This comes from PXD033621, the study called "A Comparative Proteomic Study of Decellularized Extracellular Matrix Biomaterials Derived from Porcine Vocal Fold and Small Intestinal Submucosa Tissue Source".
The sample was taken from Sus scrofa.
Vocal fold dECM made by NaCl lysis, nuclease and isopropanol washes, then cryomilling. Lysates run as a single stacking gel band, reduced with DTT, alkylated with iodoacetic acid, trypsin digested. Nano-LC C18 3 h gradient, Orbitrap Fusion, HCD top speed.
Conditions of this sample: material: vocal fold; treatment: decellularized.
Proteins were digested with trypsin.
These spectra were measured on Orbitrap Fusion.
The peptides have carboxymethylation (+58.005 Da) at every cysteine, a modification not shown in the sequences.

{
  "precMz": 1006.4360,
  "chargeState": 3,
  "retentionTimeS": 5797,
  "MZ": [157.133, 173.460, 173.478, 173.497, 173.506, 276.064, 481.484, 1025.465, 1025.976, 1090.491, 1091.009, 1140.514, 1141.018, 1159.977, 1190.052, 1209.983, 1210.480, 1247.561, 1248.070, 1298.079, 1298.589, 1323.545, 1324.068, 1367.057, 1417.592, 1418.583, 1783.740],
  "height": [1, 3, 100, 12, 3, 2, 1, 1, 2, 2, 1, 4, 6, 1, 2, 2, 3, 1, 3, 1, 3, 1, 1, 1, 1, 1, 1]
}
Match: CNFTDVTECQYTVTGLSPGDRYEFR
ID confidence: good
Elemental formula: C129H189N33O47S2
Error: +0.2 ppm
Intensity explained: 14%
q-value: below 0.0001
Stretches of unproven order: C1-N2, T7-E8, C9-R25
Annotated peaks: 1025.465 (y17++), 1140.514 (y19++ +TE), 1190.052 (y20++ +V), 1247.561 (y21++ +D), 1298.079 (y22++ +T), 276.064 (b2+ +CN), 1141.018 (y19++ 13C), 1248.070 (y21++ 13C), 1298.589 (y22++ 13C)